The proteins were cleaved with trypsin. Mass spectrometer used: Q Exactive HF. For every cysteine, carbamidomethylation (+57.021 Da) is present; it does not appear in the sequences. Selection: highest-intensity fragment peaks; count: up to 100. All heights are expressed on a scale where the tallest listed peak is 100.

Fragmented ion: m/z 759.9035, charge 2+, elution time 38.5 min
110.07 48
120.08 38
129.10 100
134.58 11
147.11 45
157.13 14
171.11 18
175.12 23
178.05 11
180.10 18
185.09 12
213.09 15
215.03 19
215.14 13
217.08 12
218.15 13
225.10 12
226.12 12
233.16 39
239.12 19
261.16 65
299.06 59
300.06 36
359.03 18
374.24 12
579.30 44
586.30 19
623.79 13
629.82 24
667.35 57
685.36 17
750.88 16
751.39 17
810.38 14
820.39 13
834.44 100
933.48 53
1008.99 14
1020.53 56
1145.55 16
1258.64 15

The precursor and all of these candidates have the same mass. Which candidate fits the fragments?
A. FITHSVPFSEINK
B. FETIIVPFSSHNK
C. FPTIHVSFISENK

It is A, FITHSVPFSEINK. The counts of b and y ions that match are 11 for A, 4 for B and 4 for C.

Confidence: 99%
Assignments: {"129.10": "y1-18", "834.44": "y7", "261.16": "b2", "667.35": "b6-18", "1020.53": "y9", "110.07": "immonium H", "147.11": "y1", "579.30": "y10(2+)", "233.16": "a2", "120.08": "immonium F", "629.82": "b11(2+)", "586.30": "b5", "685.36": "b6", "751.39": "precursor-17(2+)", "1145.55": "b10", "750.88": "precursor-18(2+)", "1258.64": "b11", "215.14": "internal-IT", "374.24": "y3", "217.08": "internal-SE", "225.10": "internal-HS"}